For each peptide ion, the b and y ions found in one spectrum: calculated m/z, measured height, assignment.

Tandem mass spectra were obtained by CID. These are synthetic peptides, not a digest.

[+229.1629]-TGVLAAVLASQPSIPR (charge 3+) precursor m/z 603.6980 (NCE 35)
175.119 [20] <y1>; 272.172 [809] <y2>; 349.203 [20] <y6^2>; 385.256 [70] <y3>; 428.238 [30] <y8^2>;
472.288 [30] <y4>; 484.780 [50] <y9^2>; 487.308 [30] <b3>; 534.314 [30] <y10^2>; 569.341 [999] <y5>;
661.893 [20] <y13^2>; 671.429 [80] <b5>; 697.399 [140] <y6>; 739.938 [10] <y15^2>; 742.466 [80] <b6>;
784.431 [210] <y7>; 841.534 [220] <b7>; 855.468 [100] <y8>; 954.619 [50] <b8>; 968.552 [30] <y9>;
1025.656 [20] <b9>; 1112.688 [20] <b10>; 1240.746 [100] <b11>